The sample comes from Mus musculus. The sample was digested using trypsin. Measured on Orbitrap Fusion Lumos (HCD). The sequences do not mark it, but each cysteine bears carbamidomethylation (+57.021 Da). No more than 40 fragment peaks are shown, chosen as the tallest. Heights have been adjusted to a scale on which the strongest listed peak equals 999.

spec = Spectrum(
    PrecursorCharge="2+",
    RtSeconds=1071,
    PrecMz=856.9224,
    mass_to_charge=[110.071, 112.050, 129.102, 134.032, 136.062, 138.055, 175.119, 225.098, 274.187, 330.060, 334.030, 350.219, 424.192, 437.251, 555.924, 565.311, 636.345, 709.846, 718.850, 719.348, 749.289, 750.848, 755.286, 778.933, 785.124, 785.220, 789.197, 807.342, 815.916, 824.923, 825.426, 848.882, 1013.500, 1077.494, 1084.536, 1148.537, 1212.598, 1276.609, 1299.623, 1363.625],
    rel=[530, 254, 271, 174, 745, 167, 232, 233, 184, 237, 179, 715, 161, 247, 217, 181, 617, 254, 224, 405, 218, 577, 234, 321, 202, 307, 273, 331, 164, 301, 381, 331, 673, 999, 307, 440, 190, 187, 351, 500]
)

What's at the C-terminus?
That is arginine (R).

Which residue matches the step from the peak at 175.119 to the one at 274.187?
Delta = 99.068; match: valine (V) (residue mass 99.068).

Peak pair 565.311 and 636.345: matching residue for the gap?
Observed 71.034, residue mass 71.037, matched to alanine (A).

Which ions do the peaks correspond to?
175.119: y1 +R | 274.187: y2 +V | 1077.494: y9 | 1148.537: y10 +A | 1363.625: y12 +SQ | 750.848: y13++ +H | 350.219: b3 +VLH | 437.251: b4 +S | 565.311: b5 +Q | 636.345: b6 +A | 1013.500: y9-CH4SO | 1084.536: y10-CH4SO | 1212.598: y11-CH4SO | 1299.623: y12-CH4SO | 718.850: y13-CH4SO++ | 824.923: prec-CH4SO++ | 225.098: HS internal | 424.192: HSQA internal | 110.071: immonium H | 825.426: prec-CH4SO++ isotope

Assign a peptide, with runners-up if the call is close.
VLHSQAPQSSM[Oxidation]QEVR
Probability: 0.99

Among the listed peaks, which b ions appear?
b3, b4, b5 and b6.

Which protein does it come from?
AarF domain-containing protein kinase 1 (Adck1, Q9D0L4), residues 117 to 131.